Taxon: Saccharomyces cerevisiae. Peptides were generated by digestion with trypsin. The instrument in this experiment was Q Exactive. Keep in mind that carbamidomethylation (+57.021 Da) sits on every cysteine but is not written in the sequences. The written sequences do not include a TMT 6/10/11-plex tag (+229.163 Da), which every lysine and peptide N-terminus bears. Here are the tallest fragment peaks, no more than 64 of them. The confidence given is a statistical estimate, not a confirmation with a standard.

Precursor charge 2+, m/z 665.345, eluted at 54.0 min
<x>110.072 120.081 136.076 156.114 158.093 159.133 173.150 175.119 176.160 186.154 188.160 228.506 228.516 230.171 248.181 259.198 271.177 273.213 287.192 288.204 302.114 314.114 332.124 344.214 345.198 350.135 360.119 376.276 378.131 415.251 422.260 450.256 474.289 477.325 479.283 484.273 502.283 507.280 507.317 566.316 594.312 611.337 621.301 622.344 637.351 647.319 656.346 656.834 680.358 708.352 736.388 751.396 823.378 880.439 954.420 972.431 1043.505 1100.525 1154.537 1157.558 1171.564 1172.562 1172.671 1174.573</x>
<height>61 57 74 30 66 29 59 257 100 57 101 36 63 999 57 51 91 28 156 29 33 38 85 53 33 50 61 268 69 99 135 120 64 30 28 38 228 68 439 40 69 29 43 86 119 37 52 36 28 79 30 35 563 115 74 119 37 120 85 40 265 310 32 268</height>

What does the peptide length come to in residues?
Residue count: 8.

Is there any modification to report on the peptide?
No modification to report.

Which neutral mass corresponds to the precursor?
M = (m/z − 1.00728) × 2 = 1328.675 Da.

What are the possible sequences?
1. GYGSNDMK - very strong

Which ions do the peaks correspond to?
ion	m/z
imm(Y)	136.076
tag ion	230.171
a1	259.198
b1	287.192
y1	376.276
a2	422.260
b2	450.256
a3	479.283
b3	507.280
y2	507.317
a4	566.316
b4	594.312
y3	622.344
prec-H2O^2	656.346
prec-NH3^2	656.834
a5	680.358
b5	708.352
y4	736.388
b6	823.378
y6	880.439
b7	954.420
y7	1043.505

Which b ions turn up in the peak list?
b1, b2, b3, b4, b5, b6 and b7.